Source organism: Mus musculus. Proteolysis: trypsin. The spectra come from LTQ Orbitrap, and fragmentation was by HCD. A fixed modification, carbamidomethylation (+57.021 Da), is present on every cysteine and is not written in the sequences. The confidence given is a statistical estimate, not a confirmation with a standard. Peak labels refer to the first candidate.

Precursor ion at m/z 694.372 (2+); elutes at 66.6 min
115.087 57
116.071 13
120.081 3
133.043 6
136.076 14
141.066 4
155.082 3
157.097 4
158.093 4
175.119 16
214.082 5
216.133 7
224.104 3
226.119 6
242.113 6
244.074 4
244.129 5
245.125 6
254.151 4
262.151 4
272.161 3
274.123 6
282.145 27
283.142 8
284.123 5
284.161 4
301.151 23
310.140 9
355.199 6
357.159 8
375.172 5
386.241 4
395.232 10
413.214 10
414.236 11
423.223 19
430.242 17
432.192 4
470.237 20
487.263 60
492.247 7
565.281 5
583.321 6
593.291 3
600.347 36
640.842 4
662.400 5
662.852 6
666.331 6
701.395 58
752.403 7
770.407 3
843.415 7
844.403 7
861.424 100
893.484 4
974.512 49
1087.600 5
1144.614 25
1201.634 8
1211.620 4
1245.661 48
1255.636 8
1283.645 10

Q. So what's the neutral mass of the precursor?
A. Taking the proton mass 1.00728 off the m/z and then multiplying by 2 gives 1386.729 Da.

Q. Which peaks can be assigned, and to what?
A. y1 175.119, y2 262.151, y4 430.242, y5 487.263, y6 600.347, y7 701.395, y8 861.424, y9 974.512, y10 1087.600, y11 1144.614, y12 1245.661, b2 244.129, b3 301.151, b4 414.236, y1-NH3 158.093, y2-NH3 245.125, y4-NH3 413.214, y5-NH3 470.237, y6-NH3 583.321, y8-H2O 843.415, y8-NH3 844.403, b2-H2O 226.119, b3-H2O 283.142, b3-NH3 284.123, a1 115.087, a2 216.133, a4 386.241, GP internal 155.082, TGI-H2O internal 254.151, TGI internal 272.161, IC internal 274.123, ICT-H2O internal 357.159, ICT internal 375.172, CTIG internal 432.192, imm(C(cam)) 133.043

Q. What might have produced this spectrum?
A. [+28.0313]-NTGIICTIGPASR, 0.90

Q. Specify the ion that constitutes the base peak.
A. The annotation at m/z 861.424 is y8, which stands for the last 8 residues (CTIGPASR), charge 1+.

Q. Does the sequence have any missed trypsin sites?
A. The peptide contains none.

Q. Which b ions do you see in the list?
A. b2, b3 and b4.

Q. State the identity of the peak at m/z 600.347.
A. The ion y6 accounts for m/z 600.347: the last 6 residues (IGPASR), charge 1+.